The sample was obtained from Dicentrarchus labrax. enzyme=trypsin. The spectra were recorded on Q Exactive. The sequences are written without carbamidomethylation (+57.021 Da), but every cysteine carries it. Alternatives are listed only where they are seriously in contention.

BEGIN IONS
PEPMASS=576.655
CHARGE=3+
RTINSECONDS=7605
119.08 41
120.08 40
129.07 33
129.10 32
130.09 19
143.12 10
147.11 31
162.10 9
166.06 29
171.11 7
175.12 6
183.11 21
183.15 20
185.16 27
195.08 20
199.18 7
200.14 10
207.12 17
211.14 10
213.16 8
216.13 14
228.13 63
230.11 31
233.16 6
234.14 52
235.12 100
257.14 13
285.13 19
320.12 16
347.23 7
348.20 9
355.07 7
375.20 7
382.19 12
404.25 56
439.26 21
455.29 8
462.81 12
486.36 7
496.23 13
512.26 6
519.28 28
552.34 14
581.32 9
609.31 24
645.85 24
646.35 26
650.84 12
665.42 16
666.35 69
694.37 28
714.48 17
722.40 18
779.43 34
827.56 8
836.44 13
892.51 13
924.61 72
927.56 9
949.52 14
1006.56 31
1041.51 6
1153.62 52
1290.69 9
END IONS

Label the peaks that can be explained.
m/z 120.08: immonium F
m/z 129.07: b2
m/z 129.10: y1-H2O
m/z 130.09: y1-NH3
m/z 143.12: AV-CO internal
m/z 147.11: y1
m/z 171.11: AV internal
m/z 183.15: LP-CO internal
m/z 185.16: VL-CO internal
m/z 200.14: a3
m/z 207.12: PH-CO internal
m/z 211.14: LP internal
m/z 213.16: VL internal
m/z 216.13: y2-H2O
m/z 228.13: b3
m/z 234.14: y2
m/z 235.12: PH internal
m/z 257.14: HF-CO internal
m/z 285.13: HF internal
m/z 320.12: FDG internal
m/z 347.23: y3
m/z 348.20: LPH internal
m/z 375.20: FNL internal
m/z 382.19: PHF internal
m/z 404.25: y4
m/z 496.23: PHFN internal
m/z 512.26: HFNL internal
m/z 519.28: y5
m/z 609.31: PHFNL internal
m/z 645.85: y11^2
m/z 646.35: y11^2 13C
m/z 666.35: y6
m/z 694.37: y12^2
m/z 722.40: b7
m/z 779.43: y7
m/z 836.44: b8
m/z 892.51: y8
m/z 949.52: b9
m/z 1006.56: y9
m/z 1153.62: y10
m/z 1290.69: y11

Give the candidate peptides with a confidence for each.
1. GAVLPHFNLLFDGLSK (0.99)